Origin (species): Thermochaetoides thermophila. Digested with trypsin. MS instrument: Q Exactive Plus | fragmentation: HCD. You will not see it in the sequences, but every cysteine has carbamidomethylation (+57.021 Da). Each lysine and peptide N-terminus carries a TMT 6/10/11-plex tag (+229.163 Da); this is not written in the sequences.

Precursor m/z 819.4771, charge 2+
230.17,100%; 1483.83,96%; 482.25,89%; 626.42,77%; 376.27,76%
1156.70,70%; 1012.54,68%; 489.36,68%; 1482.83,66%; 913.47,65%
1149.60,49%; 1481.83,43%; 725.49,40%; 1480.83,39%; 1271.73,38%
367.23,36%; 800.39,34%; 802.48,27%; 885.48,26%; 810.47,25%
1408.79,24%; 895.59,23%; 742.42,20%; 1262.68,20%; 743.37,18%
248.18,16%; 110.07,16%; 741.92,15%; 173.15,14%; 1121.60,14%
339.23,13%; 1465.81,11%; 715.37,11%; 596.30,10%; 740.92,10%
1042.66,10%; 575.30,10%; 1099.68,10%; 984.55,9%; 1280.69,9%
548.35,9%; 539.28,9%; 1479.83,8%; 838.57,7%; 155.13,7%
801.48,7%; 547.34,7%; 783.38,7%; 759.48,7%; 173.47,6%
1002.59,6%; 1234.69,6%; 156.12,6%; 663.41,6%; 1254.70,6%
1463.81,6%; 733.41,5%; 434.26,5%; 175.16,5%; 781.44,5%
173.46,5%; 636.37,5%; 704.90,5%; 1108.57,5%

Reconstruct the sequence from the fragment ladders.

The precursor ion (m/z 819.4771, charge 2+) has a neutral mass of 1636.940 Da.

y ladder, read from the C-terminal end, beginning with water plus a proton (19.018):
y1 376.27: +357.25 = K(+229.16)
y2 489.36: +113.09 = L/I
y3 626.42: +137.06 = H
y4 725.49: +99.07 = V
y5 838.57: +113.08 = L/I
y6 895.59: +57.02 = G
y7 1042.66: +147.07 = F
y8 1099.68: +57.02 = G
y9 1156.70: +57.02 = G
y10 1271.73: +115.03 = D
Gap from the last y ion to MH+: 366.22 = H with the terminal +229.16

b ions: N-terminus first, starting mass one proton (1.007):
b1 367.23: +366.22 = H with the terminal +229.16
b2 482.25: +115.02 = D
b3 539.28: +57.03 = G
b4 596.30: +57.02 = G
b5 743.37: +147.07 = F
b6 800.39: +57.02 = G
b7 913.47: +113.08 = L/I
b8 1012.54: +99.07 = V
b9 1149.60: +137.06 = H
b10 1262.68: +113.08 = L/I
Last b ion to whole peptide (MH+, less water): 357.26 = K(+229.16)

Calculated mass 1636.946 Da; matched peptide HDGGFGIVHLK. These steps cannot tell L from I.

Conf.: 99%
Peak annotations: [(230.17, "tag ion"), (482.25, "b2"), (626.42, "y3"), (376.27, "y1"), (1156.70, "y9"), (1012.54, "b8"), (489.36, "y2"), (913.47, "b7"), (1149.60, "b9"), (725.49, "y4"), (1271.73, "y10"), (367.23, "b1"), (800.39, "b6"), (885.48, "a7"), (810.47, "parent-H2O^2"), (895.59, "y6"), (1262.68, "b10"), (743.37, "b5"), (110.07, "H immonium"), (1121.60, "a9"), (339.23, "a1"), (715.37, "a5"), (596.30, "b4"), (1042.66, "y7"), (575.30, "b9^2"), (1099.68, "y8"), (984.55, "a8"), (539.28, "b3"), (838.57, "y5"), (1234.69, "a10"), (1254.70, "y10-NH3"), (636.37, "y10^2")]